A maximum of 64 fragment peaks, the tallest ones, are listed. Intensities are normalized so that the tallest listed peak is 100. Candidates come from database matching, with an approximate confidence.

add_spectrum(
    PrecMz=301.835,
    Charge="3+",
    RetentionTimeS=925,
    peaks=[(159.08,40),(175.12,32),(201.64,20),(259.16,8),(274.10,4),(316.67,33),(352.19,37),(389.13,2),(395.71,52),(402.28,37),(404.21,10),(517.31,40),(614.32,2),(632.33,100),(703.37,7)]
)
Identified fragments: 159.08 (int. SA), 175.12 (y1), 201.64 (y3^2+), 259.16 (y4^2+), 274.10 (int. SAD), 316.67 (y5^2+), 352.19 (y6^2+), 389.13 (int. SADD), 395.71 (y7^2+), 402.28 (y3), 517.31 (y4), 614.32 (y5-H2O), 632.33 (y5), 703.37 (y6)
Possible identities:
1. ISADDVKR (prob. 99%)
Modifications: none
Molecular formula: C37H66N12O14
Share of listed intensity explained: 98%
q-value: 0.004
Order not shown by the fragments: V6-K7

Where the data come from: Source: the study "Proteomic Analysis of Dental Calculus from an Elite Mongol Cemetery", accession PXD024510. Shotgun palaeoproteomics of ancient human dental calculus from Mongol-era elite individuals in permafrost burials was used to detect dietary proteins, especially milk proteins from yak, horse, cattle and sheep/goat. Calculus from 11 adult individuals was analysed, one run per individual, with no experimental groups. Recorded for this sample: organism: Homo sapiens; material: dental calculus (archaeological); extract: SP3 protein extraction, trypsin digest. Proteolysis was carried out with trypsin.